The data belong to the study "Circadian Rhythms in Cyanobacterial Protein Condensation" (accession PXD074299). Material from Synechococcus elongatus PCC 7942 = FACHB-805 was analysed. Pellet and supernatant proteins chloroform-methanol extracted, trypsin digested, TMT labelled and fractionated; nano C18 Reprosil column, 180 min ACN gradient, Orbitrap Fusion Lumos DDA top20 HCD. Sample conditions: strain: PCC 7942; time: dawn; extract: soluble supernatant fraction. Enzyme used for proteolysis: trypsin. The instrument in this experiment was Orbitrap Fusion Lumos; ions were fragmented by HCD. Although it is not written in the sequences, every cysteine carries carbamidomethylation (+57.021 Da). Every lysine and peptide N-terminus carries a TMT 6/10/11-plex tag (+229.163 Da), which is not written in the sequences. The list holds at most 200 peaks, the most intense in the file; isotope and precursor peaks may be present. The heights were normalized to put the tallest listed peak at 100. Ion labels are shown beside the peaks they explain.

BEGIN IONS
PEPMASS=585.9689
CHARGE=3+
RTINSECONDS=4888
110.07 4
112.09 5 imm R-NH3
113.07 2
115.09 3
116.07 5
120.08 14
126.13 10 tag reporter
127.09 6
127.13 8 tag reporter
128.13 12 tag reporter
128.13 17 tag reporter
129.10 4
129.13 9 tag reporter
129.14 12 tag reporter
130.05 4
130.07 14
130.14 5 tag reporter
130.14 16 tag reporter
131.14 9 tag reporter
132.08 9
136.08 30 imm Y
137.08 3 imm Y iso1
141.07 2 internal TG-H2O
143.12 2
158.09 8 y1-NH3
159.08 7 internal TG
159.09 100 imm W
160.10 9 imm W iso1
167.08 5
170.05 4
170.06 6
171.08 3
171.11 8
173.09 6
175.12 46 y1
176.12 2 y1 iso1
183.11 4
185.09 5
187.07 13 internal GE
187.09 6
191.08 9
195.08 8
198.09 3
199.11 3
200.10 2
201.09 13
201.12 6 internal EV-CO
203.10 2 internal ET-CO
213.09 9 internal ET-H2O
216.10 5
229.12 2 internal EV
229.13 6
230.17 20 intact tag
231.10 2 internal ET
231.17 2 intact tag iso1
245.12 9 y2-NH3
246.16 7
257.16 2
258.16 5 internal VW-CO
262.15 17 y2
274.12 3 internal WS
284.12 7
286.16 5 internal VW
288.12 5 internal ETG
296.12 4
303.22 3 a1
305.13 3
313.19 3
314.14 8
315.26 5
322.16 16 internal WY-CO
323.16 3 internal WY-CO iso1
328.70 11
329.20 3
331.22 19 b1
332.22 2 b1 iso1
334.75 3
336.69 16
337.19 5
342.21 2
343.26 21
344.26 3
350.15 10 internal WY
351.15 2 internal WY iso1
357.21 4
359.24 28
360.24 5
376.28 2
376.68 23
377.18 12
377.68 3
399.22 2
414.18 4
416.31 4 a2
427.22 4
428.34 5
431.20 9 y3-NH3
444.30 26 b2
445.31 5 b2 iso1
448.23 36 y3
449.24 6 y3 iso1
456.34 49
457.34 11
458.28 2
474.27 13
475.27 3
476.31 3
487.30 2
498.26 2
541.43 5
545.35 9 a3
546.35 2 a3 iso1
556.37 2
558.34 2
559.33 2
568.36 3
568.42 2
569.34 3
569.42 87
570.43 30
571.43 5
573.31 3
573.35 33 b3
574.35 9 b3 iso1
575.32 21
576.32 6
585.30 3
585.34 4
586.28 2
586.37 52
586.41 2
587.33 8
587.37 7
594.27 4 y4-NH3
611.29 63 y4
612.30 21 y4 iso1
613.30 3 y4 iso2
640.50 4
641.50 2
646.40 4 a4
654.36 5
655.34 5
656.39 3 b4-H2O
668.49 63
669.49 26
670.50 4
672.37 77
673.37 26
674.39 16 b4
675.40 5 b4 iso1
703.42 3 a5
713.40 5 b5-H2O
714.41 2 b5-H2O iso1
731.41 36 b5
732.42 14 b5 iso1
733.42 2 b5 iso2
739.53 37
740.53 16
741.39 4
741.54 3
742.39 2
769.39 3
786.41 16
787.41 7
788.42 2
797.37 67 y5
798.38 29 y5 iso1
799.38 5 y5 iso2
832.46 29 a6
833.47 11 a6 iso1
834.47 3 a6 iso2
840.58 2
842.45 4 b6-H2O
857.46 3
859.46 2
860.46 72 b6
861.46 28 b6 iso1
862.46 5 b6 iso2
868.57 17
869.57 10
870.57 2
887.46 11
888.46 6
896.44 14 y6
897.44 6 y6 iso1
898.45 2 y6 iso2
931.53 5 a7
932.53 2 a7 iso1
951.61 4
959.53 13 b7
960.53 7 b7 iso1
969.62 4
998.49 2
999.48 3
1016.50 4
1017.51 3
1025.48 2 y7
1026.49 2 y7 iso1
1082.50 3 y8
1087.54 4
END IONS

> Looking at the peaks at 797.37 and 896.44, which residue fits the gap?
The gap is 99.07, which matches valine (V), residue mass 99.07.

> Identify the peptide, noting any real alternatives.
* TLETGEVWYWSR [99%]

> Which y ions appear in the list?
y1, y2, y3, y4, y5, y6, y7 and y8.

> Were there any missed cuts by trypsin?
None present.

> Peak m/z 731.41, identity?
m/z 731.41: b5, the first 5 residues (TLETG), charge 1+.

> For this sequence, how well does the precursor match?
Error in ppm: +1.0 (calculated m/z 585.9683).